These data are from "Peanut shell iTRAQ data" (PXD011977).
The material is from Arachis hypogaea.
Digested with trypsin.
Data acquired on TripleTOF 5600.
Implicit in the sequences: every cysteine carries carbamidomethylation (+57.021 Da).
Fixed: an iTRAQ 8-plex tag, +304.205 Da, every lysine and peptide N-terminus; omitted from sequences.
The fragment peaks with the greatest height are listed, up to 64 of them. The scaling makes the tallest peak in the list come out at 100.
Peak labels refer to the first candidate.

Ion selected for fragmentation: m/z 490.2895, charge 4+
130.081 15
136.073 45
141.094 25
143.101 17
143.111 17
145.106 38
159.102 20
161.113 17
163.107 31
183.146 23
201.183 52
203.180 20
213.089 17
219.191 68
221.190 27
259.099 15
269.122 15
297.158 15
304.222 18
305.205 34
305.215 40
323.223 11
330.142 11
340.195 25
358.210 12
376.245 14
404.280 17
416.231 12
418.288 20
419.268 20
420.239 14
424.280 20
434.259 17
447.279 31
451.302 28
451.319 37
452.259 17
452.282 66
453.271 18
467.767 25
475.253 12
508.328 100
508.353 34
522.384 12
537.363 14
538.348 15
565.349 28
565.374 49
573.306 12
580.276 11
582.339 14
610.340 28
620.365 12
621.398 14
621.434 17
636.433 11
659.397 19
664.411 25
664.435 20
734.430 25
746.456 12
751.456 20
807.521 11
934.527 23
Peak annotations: [(508.328, "y2"), (452.282, "b1"), (565.374, "b2"), (305.215, "cleaved tag"), (451.319, "y1"), (934.527, "b6-H2O"), (664.435, "b3"), (751.456, "b4"), (424.280, "a1"), (621.434, "y3"), (404.280, "y5^2+"), (537.363, "a2"), (636.433, "a3"), (807.521, "y5")]
Interpretation: FLVSNSAAGSVIGK
Posterior probability: 0.99
PTMs: only the fixed ones
Precursor error: -8.6 ppm
Bond coverage: 8 of 13
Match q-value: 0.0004
Precursor neutral mass: 1957.129 Da